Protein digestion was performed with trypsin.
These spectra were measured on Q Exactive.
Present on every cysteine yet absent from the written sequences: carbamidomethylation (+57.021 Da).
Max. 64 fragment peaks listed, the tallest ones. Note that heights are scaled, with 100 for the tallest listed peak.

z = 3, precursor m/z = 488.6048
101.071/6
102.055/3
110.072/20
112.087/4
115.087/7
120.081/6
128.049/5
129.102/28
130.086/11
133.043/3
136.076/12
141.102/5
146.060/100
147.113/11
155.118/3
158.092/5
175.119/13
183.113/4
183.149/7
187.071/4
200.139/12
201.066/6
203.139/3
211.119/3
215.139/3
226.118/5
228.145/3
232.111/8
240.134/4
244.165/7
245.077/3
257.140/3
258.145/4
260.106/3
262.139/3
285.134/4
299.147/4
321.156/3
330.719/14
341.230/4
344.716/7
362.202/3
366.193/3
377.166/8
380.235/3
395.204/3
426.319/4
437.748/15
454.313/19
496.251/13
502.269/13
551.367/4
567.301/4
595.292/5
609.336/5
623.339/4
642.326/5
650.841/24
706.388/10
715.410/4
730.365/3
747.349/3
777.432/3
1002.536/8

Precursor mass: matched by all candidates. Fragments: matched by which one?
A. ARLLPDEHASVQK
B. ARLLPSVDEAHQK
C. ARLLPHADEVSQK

C (ARLLPHADEVSQK). Looking at matched b and y ions, we get 6 for A, 5 for B and 10 for C.

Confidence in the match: 99%
Annotation:
y1-18	129.102
b12-17^2	650.841
Imm-H	110.072
b4	454.313
b8^2	437.748
b9^2	502.269
y1-17	130.086
y1	147.113
b6^2	344.716
Imm-Q	101.071
b5	551.367
y2-17	258.145
Imm-R-17	112.087
b3	341.230
a4	426.319
b7^2	380.235
y3	362.202
b2-17	211.119
Imm-E	102.055
b2	228.145